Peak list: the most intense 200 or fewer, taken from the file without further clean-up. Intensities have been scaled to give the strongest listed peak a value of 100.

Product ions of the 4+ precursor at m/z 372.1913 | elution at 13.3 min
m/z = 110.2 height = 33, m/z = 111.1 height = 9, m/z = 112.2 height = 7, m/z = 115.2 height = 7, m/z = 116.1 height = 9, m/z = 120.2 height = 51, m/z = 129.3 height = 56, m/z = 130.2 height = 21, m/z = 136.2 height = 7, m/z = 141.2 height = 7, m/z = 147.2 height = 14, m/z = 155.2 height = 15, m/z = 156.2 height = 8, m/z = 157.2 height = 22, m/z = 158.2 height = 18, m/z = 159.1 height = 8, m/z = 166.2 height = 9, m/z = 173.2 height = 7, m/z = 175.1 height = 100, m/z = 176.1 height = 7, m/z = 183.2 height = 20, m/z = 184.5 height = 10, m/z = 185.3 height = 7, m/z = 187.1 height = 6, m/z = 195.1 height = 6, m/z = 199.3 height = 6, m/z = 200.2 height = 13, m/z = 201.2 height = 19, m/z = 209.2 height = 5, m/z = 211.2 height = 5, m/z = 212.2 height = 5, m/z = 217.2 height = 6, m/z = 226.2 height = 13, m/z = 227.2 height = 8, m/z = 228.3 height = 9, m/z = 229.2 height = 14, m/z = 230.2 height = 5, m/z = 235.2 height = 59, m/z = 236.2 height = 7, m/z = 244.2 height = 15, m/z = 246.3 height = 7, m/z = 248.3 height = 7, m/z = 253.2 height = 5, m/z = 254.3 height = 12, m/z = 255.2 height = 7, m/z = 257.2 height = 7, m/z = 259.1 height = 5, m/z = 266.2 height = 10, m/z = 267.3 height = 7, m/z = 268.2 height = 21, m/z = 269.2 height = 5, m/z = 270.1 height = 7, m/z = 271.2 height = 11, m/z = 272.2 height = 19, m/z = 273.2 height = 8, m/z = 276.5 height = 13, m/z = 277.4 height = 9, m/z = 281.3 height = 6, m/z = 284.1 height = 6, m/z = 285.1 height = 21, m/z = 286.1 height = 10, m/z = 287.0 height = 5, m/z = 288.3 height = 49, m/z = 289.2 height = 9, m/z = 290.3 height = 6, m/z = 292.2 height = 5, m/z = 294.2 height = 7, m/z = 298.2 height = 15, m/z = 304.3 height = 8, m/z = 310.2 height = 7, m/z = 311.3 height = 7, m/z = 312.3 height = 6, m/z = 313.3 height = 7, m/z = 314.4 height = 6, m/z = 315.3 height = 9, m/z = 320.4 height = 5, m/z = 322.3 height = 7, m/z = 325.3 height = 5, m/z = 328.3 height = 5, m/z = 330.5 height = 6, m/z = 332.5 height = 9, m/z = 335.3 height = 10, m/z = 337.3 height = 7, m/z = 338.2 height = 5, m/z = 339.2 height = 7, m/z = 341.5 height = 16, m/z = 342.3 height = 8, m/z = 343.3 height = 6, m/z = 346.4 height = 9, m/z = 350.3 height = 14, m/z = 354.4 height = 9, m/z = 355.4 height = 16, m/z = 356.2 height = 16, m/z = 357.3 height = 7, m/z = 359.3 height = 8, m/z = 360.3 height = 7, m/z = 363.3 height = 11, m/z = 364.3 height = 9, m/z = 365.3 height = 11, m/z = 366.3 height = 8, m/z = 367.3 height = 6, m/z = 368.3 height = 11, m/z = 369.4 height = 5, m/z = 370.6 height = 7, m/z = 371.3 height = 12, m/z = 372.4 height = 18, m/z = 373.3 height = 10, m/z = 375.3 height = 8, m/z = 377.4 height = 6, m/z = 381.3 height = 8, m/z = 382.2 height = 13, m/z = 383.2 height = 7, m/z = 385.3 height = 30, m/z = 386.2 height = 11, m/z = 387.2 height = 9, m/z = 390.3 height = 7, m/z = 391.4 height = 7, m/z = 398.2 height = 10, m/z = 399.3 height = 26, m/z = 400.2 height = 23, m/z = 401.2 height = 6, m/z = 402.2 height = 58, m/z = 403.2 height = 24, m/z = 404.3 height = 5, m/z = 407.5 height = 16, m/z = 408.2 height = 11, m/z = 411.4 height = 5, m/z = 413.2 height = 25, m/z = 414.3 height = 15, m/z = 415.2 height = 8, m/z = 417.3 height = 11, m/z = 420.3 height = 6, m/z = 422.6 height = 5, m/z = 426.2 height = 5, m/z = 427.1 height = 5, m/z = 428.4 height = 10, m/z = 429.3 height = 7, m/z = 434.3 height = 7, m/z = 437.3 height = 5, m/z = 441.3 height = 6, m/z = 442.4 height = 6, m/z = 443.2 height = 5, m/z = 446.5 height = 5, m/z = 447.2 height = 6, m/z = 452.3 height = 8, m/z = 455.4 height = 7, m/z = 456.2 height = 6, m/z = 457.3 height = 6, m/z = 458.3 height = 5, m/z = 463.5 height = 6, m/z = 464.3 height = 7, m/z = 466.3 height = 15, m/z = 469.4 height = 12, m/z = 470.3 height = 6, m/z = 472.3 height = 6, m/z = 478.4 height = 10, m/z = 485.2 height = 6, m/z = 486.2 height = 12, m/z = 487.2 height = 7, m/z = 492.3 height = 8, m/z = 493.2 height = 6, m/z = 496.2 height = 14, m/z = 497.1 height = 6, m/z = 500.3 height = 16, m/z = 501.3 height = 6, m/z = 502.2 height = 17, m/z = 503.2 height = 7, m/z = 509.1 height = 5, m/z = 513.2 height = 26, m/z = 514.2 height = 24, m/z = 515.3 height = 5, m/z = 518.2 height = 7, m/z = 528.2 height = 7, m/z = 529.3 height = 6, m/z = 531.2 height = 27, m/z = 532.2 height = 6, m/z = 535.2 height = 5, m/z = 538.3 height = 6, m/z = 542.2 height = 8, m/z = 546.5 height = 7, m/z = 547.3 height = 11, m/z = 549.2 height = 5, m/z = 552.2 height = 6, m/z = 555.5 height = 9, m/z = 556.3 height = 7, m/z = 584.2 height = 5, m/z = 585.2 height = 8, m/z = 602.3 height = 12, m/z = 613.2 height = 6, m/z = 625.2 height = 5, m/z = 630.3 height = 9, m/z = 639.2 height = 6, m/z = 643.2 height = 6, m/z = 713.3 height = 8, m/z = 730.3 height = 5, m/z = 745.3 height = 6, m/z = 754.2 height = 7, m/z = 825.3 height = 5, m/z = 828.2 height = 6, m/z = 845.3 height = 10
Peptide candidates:
#1 LDFHKDQAENLR (high)
PTMs: none; Monoisotopic mass: 1484.7372 Da; Explained intensity: 18%; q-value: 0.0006; Measured neutral mass: 1484.736 Da
Peak labels: 110.2 = imm(H) | 120.2 = imm(F) | 175.1 = y(1) | 229.2 = b(2) | 288.3 = y(2) | 402.2 = y(3) | 478.4 = b(8)^2 or y(8)-18^2 | 513.2 = b(4) | 531.2 = y(4) | 532.2 = y(4) M+1 | 602.3 = y(5) | 845.3 = y(7)

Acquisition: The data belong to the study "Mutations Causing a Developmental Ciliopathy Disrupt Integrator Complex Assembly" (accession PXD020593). Species listed for the study: Drosophila melanogaster and Homo sapiens. Sample conditions: strain: S2. The digestion used trypsin. Note that the instrument was Orbitrap Fusion. Fragment tolerance: 0.5 m/z.